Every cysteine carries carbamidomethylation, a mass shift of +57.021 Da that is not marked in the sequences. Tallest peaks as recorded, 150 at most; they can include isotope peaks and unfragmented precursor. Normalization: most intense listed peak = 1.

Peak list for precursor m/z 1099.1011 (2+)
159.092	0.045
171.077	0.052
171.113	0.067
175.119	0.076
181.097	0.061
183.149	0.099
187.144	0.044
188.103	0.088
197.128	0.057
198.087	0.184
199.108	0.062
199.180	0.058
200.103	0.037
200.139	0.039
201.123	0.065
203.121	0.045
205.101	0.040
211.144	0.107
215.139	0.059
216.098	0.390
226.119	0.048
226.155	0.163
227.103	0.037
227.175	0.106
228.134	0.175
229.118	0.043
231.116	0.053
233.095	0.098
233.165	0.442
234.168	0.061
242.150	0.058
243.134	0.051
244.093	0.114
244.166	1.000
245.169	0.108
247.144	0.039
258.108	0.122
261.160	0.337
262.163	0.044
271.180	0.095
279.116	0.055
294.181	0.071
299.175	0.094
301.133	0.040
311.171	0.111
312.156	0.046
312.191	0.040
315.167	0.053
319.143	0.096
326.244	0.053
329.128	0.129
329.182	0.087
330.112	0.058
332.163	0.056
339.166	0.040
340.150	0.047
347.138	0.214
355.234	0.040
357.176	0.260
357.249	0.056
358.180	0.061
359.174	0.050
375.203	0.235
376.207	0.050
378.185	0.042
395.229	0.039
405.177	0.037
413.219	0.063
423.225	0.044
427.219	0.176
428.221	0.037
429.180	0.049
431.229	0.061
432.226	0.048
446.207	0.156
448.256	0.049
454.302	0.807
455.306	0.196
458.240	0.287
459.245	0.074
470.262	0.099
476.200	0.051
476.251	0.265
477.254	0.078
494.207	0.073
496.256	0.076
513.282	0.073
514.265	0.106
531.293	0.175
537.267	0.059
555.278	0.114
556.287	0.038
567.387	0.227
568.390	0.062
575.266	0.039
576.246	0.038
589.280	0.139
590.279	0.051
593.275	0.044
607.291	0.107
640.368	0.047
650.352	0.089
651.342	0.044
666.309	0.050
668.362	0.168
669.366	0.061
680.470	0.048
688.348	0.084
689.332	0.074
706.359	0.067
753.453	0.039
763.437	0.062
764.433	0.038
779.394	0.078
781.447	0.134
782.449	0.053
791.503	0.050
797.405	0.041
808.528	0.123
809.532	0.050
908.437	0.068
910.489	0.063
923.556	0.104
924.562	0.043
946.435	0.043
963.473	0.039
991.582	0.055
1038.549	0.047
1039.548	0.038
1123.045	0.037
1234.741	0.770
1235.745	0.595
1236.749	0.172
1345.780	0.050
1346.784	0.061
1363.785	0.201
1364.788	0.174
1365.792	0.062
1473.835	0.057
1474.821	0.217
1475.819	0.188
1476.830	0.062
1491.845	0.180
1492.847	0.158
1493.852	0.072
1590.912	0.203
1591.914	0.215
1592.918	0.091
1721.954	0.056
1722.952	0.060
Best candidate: FINTMVQEPTIDQLLPLPK (99%)
Formula: C101H165N23O29S
Error: +0.6 ppm
Explained intensity: 81%
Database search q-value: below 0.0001
Precursor neutral mass: 2196.188 Da
Residues whose order the peaks leave open: F1-I2, P9-I11, P18-K19
Fragment matches: y2 at 244.166, y3 at 357.249, y4 at 454.302, y5 at 567.387, y6 at 680.470, y7 at 808.528, y8 at 923.556, y11 at 1234.741, y12 at 1363.785, y13 at 1491.845, y14 at 1590.912, y15 at 1721.954, b2 at 261.160, b3 at 375.203, b4 at 476.251, b5 at 607.291, b6 at 706.359, y2-18 at 226.155, y7-17 at 791.503, y12-18 at 1345.780, y13-18 at 1473.835, y13-17 at 1474.821, b4-18 at 458.240, b5-18 at 589.280, b6-18 at 688.348, b6-17 at 689.332, b8-17 at 946.435, a2 at 233.165, a4 at 448.256, int(PT-28) at 171.113, int(PT-18) at 181.097, int(LP-28) at 183.149, int(TI-28) at 187.144, int(NT-28) at 188.103, int(TI-18) at 197.128, int(NT-18) at 198.087, int(PT) at 199.108, int(LL-28) at 199.180, int(IN-28) at 200.139, int(ID-28) at 201.123, int(MV-28) at 203.121, int(TM-28) at 205.101, int(LP) at 211.144, int(TI) at 215.139, int(NT) at 216.098, int(EP) at 227.103, int(LL) at 227.175, int(IN) at 228.134, int(ID) at 229.118, int(MV) at 231.116, int(TM) at 233.095, int(QL) at 242.150, int(DQ) at 244.093, int(QE) at 258.108, int(PTI-18) at 294.181, int(INT-18) at 311.171, int(PTI) at 312.191, int(NTM-18) at 329.128, int(INT) at 329.182, int(TMV) at 332.163, int(VQE-18) at 339.166, int(NTM) at 347.138, int(QLL) at 355.234, int(VQE) at 357.176, int(MVQ) at 359.174, int(PTID) at 427.219, int(NTMV) at 446.207, int(IDQL) at 470.262, int(PTIDQ) at 555.278, int(PTIDQL) at 668.362, a2 13C at 234.168, y2 13C at 245.169, b2 13C at 262.163, int(VQE) 13C at 358.180, b3 13C at 376.207, int(PTID) 13C at 428.221, y4 13C at 455.306, b4-18 13C at 459.245, b4 13C at 477.254, y5 13C at 568.390, b5-18 13C at 590.279, int(PTIDQL) 13C at 669.366, y7 13C at 809.532, y8 13C at 924.562, y11 13C at 1235.745, y11 13C2 at 1236.749, y12-18 13C at 1346.784, y12 13C at 1364.788, y12 13C2 at 1365.792, y13-17 13C at 1475.819, y13-17 13C2 at 1476.830, y13 13C at 1492.847, y13 13C2 at 1493.852, y14 13C at 1591.914, y14 13C2 at 1592.918, y15 13C at 1722.952

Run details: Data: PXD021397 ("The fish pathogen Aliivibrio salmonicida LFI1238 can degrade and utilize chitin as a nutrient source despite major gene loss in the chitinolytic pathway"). Taxon: Aliivibrio salmonicida LFI1238. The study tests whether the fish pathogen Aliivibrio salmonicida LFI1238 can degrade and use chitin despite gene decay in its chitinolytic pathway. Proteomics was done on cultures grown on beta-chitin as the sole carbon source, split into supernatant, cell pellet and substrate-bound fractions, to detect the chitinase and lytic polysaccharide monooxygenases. Experimental condition: strain: LFI1238; medium: minimal medium with 1% beta-chitin as sole carbon source; time: mid-exponential phase. Proteolytic enzyme: trypsin. Fragment spectra were generated by HCD and measured on Q Exactive.